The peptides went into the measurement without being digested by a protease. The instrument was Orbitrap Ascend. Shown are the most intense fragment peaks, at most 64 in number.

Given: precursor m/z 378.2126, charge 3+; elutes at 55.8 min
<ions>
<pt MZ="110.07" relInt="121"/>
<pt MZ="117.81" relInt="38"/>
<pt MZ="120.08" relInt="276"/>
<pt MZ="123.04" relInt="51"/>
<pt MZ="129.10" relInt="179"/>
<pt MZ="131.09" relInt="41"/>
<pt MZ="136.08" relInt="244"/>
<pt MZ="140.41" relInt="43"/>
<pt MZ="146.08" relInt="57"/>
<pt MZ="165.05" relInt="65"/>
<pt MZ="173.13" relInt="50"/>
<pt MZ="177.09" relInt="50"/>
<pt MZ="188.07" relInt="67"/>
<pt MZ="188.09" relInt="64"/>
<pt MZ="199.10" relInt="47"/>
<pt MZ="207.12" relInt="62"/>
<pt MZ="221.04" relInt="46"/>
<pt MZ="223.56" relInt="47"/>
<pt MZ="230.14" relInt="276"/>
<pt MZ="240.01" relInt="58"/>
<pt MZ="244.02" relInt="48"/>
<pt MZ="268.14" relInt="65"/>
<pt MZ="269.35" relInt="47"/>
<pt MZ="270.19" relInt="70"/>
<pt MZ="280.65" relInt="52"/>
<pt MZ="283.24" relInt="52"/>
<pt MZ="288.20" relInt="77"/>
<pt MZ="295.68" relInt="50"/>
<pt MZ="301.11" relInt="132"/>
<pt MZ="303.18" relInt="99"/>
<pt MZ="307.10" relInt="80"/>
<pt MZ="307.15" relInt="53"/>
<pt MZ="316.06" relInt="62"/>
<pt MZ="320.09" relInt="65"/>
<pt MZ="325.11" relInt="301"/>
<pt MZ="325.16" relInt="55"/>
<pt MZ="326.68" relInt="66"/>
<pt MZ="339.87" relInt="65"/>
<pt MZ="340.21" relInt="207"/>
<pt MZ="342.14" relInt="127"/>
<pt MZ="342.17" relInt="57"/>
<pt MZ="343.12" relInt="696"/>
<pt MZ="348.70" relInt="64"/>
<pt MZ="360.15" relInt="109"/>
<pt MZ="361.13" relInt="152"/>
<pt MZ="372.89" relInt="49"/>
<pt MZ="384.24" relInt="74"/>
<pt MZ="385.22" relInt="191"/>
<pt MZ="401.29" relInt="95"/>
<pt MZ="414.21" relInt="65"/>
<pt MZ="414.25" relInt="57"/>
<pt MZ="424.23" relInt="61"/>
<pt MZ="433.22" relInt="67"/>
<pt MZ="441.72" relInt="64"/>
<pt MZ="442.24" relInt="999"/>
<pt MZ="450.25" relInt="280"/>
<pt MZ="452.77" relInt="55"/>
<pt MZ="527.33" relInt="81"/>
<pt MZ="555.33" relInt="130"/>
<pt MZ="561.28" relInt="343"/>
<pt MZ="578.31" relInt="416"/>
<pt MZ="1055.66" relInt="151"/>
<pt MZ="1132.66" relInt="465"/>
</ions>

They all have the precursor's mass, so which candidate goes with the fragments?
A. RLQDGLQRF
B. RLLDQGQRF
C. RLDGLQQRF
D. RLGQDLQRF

The peptide is RLDGLQQRF (C). b and y ion matches: 2 for A, 2 for B, 6 for C and 2 for D.

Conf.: almost certain, 99%
Marked peaks: 442.24 = b4 | 578.31 = y4 | 561.28 = y4-NH3 | 450.25 = y3 | 120.08 = F immonium | 385.22 = b3 | 555.33 = b5 | 527.33 = a5 | 270.19 = b2 | 433.22 = y3-NH3 | 414.25 = a4